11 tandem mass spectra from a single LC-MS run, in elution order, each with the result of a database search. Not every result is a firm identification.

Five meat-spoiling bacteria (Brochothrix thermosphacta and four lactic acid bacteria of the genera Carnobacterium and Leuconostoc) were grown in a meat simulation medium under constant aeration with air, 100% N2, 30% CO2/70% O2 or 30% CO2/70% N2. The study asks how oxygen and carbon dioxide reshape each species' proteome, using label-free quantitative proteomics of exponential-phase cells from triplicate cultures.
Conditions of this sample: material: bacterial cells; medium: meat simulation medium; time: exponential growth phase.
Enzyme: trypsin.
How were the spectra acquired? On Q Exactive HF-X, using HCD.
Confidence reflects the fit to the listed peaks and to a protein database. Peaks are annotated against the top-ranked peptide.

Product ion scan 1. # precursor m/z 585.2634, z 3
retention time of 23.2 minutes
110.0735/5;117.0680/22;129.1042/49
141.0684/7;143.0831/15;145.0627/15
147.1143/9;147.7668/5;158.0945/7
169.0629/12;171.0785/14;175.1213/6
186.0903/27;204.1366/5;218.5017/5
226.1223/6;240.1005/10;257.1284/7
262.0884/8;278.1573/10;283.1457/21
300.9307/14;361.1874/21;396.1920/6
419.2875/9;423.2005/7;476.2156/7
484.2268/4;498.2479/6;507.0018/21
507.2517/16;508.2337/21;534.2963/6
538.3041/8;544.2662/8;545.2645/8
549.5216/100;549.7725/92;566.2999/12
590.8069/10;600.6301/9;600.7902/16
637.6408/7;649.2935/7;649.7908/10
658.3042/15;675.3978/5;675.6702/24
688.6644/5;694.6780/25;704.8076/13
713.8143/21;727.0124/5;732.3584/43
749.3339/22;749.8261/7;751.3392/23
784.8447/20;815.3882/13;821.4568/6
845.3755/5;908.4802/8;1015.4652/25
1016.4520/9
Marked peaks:
y1 +K: 147.1143
y2 +M: 278.1573
y8^2: 484.2268
y11^2 +NTD: 649.2935
y12^2 +E: 713.8143
y13^2 +A: 749.3339
y14^2 +A: 784.8447
b2 +AN: 186.0903
b3 +A: 257.1284
y1-H2O: 129.1042
y12-H2O^2: 704.8076
b2-NH3: 169.0629
b3-NH3: 240.1005
a2: 158.0945
y11^2 13C: 649.7908
Top hit: ANAAENTDDKSTEEMK [0.90]
Modified residues: none
Theoretical neutral mass: 1752.7472 Da
Mass error: +12.0 ppm
Cleavages seen: 7 of 15
Order taken from the database: A1-N2, N6-D8, D9-E14

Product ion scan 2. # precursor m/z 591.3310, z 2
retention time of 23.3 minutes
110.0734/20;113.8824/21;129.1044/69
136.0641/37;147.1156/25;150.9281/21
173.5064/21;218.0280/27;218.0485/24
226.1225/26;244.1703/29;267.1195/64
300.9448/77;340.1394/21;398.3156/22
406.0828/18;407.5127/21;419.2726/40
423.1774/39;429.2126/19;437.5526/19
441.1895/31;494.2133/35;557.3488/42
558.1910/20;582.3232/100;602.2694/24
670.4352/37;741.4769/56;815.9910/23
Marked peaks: -
Top hit: none found

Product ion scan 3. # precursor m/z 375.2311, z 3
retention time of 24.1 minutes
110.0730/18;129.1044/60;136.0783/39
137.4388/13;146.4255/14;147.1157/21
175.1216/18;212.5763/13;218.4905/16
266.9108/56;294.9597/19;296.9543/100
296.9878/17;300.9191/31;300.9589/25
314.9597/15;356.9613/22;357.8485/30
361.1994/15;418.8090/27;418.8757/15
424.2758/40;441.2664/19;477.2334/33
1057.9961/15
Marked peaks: -
Top hit: not identified

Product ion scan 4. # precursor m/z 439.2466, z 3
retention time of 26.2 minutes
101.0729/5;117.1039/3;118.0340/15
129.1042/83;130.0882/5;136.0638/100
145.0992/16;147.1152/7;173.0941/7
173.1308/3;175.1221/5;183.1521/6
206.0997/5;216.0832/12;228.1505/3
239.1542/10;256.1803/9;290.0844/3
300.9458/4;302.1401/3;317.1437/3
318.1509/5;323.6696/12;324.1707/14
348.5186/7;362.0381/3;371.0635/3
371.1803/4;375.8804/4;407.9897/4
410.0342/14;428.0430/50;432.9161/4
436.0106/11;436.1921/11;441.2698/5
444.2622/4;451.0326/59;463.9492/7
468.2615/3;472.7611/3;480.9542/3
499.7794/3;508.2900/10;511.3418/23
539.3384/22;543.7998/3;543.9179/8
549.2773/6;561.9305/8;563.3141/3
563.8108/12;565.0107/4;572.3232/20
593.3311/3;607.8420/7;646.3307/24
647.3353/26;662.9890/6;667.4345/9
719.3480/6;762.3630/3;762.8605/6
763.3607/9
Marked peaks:
y1 +R: 175.1221
y7^2: 444.2622
y8^2 +Q: 508.2900
y9^2 +Q: 572.3232
y10^2 +A: 607.8420
b2 +TA: 173.0941
y8-NH3^2: 499.7794
y9-H2O^2: 563.3141
y9-NH3^2: 563.8108
a2: 145.0992
Imm-Q: 101.0729
Top hit: TAQQNIEVTRR [0.70]
Another precursor seems to contribute: VRPSVKPIC(cam)EK/3 at m/z 438.26, with y1 147.1152, b2 256.1803, y3 436.1921, b5 539.3384, y4 549.2773, y5 646.3307, b6 667.4345

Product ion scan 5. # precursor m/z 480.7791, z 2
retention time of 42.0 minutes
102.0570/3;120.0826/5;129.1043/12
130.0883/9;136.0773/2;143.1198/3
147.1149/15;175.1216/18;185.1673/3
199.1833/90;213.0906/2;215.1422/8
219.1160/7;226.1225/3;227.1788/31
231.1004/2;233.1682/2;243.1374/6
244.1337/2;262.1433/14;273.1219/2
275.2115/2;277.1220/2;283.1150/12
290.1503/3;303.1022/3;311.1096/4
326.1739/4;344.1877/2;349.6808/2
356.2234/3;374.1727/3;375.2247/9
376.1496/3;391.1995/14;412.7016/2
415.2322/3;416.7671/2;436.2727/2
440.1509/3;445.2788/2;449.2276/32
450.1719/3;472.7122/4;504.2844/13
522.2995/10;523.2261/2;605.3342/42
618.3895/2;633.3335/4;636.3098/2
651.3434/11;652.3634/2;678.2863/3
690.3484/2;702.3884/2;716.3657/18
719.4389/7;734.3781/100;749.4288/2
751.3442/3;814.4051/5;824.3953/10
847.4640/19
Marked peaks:
y1 +R: 175.1216
y2 +D: 290.1503
y3 +T: 391.1995
y4 +L: 504.2844
y5 +T: 605.3342
y6 +E: 734.3781
y7 +L: 847.4640
b2 +LL: 227.1788
b3 +E: 356.2234
y2-NH3: 273.1219
y3-NH3: 374.1727
y4-NH3^2: 244.1337
y6-H2O: 716.3657
y7-H2O^2: 415.2322
a2: 199.1833
int(ET-H2O): 213.0906
int(TL): 215.1422
int(ET): 231.1004
int(LE): 243.1374
int(LET-H2O): 326.1739
int(LET): 344.1877
Imm-E: 102.0570
Top hit: LLETLTDR [0.98]
Modified residues: none
Theoretical neutral mass: 959.5288 Da
Mass error: +15.5 ppm
Cleavages seen: 7 of 7
Organism: Brochothrix thermosphacta
Order taken from the database: none

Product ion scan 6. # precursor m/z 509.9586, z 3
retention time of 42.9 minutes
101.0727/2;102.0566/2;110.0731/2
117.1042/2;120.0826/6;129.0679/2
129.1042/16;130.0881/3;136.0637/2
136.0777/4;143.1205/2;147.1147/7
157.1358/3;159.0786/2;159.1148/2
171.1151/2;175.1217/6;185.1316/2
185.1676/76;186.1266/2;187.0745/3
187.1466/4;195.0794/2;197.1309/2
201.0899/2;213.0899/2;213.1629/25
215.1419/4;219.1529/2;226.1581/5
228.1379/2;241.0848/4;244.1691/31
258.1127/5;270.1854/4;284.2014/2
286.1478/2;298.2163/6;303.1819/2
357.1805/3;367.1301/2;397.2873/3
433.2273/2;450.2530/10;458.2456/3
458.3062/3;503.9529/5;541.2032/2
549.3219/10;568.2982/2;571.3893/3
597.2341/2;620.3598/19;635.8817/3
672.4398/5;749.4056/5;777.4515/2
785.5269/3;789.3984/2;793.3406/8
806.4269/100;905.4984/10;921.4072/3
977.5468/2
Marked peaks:
y1 +K: 147.1147
y2 +P: 244.1691
y4 +TI: 458.3062
y5 +I: 571.3893
y6 +T: 672.4398
y7 +L: 785.5269
y12^2: 635.8817
b2 +QE: 258.1127
y1-H2O: 129.1042
y1-NH3: 130.0881
y2-H2O: 226.1581
b2-NH3: 241.0848
b5-NH3: 541.2032
b6-H2O: 597.2341
a1: 101.0727
p-H2O^3: 503.9529
Imm-E: 102.0566
Top hit: QEGNEGKLTITIPK [0.99]
Modified residues: none
Theoretical neutral mass: 1526.8304 Da
Mass error: +15.4 ppm
Cleavages seen: 7 of 13
Organism: Brochothrix thermosphacta
Order taken from the database: Q1-E2, G3-K7, T11-I12

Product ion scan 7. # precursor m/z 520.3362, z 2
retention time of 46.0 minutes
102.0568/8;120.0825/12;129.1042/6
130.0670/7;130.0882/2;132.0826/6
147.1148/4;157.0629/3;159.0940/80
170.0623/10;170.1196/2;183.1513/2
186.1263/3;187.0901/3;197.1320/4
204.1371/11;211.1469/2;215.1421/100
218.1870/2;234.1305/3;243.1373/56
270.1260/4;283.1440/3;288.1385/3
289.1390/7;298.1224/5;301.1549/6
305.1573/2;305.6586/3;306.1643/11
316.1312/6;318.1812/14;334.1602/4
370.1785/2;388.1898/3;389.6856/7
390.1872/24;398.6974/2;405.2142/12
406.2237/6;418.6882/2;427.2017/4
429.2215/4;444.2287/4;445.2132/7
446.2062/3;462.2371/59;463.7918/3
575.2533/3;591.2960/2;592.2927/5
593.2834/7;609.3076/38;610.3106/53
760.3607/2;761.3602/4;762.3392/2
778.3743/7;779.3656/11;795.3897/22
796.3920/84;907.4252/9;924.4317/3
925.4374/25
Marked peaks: -
Top hit: no reliable match

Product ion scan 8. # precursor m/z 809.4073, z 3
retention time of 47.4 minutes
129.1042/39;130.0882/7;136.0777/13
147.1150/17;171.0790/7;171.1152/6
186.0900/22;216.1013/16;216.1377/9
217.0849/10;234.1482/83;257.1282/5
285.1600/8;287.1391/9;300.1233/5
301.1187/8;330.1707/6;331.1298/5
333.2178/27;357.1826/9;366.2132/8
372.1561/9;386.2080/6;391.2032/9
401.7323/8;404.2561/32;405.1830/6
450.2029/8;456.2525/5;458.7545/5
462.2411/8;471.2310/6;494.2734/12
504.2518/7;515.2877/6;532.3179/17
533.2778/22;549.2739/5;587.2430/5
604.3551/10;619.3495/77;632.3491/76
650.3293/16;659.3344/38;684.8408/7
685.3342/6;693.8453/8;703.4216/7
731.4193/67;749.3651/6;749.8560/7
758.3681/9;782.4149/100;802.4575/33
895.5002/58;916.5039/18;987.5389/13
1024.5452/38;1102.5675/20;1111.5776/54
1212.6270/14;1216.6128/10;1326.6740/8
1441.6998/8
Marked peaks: -
Top hit: not identified

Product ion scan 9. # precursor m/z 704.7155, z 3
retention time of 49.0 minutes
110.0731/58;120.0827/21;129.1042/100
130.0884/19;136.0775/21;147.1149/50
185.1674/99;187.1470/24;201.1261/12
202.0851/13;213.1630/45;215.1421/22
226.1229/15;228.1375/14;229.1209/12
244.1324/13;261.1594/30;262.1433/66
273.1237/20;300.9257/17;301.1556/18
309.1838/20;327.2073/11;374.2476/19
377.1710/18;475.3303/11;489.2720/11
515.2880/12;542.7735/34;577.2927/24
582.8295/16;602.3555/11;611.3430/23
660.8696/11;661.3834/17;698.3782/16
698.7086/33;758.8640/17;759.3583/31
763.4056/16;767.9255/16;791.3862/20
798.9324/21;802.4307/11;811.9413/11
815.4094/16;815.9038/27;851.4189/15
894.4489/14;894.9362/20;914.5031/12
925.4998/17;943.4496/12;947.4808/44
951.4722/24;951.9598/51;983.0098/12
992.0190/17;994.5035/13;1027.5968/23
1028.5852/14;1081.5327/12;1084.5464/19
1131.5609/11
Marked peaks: -
Top hit: unassigned

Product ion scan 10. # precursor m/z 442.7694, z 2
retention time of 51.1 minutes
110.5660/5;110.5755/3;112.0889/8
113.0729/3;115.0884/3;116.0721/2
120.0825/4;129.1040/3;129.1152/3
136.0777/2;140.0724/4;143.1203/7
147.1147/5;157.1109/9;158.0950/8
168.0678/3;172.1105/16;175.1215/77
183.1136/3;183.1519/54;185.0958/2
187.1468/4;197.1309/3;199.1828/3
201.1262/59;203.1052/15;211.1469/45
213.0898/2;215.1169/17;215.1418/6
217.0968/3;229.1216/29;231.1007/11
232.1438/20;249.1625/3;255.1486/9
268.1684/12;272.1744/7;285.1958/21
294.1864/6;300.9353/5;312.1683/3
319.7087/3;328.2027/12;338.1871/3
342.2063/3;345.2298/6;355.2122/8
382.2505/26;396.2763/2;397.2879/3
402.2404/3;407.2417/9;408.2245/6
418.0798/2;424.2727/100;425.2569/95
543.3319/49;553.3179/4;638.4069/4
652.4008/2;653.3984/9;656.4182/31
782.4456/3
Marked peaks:
y1 +R: 175.1215
y2 +P: 272.1744
y5 +TGL: 543.3319
y6 +L: 656.4182
b2 +DL: 229.1216
b3 +L: 342.2063
y1-H2O: 157.1109
y1-NH3: 158.0950
y2-NH3: 255.1486
y4-H2O: 424.2727
y4-NH3: 425.2569
y6-H2O: 638.4069
y6-H2O^2: 319.7087
a2: 201.1262
int(LP-CO): 183.1519
int(LT-CO): 187.1468
int(LT-H2O): 197.1309
int(LP): 211.1469
int(LT): 215.1418
int(GLP): 268.1684
Imm-R-NH3: 112.0889
Imm-R: 129.1152
Top hit: DLLTGLPR [0.45]

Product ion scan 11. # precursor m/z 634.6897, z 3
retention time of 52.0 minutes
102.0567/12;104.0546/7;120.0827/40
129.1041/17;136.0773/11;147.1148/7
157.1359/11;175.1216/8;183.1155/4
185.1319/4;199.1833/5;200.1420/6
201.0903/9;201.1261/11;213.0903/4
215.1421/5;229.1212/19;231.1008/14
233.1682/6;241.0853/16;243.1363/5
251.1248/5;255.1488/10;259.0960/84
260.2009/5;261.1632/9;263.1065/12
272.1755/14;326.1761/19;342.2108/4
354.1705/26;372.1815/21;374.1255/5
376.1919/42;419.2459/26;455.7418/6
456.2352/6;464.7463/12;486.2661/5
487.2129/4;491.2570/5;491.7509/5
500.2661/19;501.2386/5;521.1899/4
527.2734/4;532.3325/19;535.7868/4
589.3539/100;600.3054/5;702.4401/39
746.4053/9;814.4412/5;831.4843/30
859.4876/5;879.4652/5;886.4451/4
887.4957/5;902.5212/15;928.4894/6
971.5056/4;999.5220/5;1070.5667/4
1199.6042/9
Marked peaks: -
Top hit: not identified